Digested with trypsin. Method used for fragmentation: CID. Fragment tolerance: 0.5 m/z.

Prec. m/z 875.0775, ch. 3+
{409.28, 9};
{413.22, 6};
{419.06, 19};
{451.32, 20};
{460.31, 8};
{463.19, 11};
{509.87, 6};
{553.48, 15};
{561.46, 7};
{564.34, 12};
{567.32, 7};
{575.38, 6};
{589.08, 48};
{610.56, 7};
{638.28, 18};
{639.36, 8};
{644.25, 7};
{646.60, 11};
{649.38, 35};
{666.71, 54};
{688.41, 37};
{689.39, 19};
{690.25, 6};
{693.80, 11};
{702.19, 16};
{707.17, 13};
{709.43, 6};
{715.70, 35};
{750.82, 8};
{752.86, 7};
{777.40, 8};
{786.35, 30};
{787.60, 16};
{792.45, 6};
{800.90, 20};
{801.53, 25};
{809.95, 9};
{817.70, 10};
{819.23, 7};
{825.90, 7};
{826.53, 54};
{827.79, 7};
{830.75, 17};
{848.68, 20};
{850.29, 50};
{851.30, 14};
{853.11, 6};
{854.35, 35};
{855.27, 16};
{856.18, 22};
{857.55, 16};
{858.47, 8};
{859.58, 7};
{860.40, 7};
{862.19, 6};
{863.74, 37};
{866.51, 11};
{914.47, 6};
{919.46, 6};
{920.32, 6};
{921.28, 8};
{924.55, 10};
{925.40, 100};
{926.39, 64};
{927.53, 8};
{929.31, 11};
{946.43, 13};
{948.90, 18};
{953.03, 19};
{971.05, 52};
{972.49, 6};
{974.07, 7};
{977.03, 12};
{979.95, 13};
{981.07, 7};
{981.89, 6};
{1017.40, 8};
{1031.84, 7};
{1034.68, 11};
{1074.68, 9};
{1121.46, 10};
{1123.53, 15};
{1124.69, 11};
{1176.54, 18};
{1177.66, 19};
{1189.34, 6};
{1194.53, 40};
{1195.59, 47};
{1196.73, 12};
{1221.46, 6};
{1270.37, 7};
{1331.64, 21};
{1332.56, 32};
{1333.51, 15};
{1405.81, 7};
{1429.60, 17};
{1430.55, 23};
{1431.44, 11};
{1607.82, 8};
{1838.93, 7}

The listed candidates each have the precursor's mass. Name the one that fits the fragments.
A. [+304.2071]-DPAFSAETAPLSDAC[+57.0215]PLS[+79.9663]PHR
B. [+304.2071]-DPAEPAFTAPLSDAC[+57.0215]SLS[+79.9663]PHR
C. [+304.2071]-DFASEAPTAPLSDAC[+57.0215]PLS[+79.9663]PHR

The peptide is [+304.2071]-DFASEAPTAPLSDAC[+57.0215]PLS[+79.9663]PHR (C). Matched b and y ions by option: 14 for A, 3 for B and 19 for C.

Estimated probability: 0.99
Peaks accounted for:
| m/z | ion |
|---|---|
| 409.28 | y3 |
| 460.31 | y8-H3PO4 2+ |
| 567.32 | b2 |
| 638.28 | b3 |
| 639.36 | b3 M+1 |
| 646.60 | b10 2+ |
| 666.71 | y11 2+ |
| 688.41 | y6-H3PO4 |
| 693.80 | b11-H2O 2+ |
| 715.70 | y12 2+ |
| 750.82 | y13 2+ |
| 752.86 | y14-H3PO4 2+ |
| 786.35 | y6 |
| 792.45 | y14-H2O 2+ |
| 800.90 | y15-H3PO4 2+ |
| 801.53 | y14 2+ |
| 850.29 | y15 2+ |
| 854.35 | b5 |
| 855.27 | b5 M+1 |
| 919.46 | y8-H3PO4 |
| 925.40 | b6 |
| 926.39 | b6 M+1 |
| 929.31 | y7-NH3 |
| 946.43 | y7 |
| 979.95 | y19-H3PO4 2+ |
| 1017.40 | y8 |
| 1121.46 | y10-H3PO4 |
| 1123.53 | b8 |
| 1124.69 | b8 M+1 |
| 1176.54 | b9-H2O or b20-H3PO4 2+ |
| 1194.53 | b9 |
| 1331.64 | y12-H3PO4 |
| 1332.56 | y11 |
| 1333.51 | y11 M+1 |
| 1429.60 | y12 |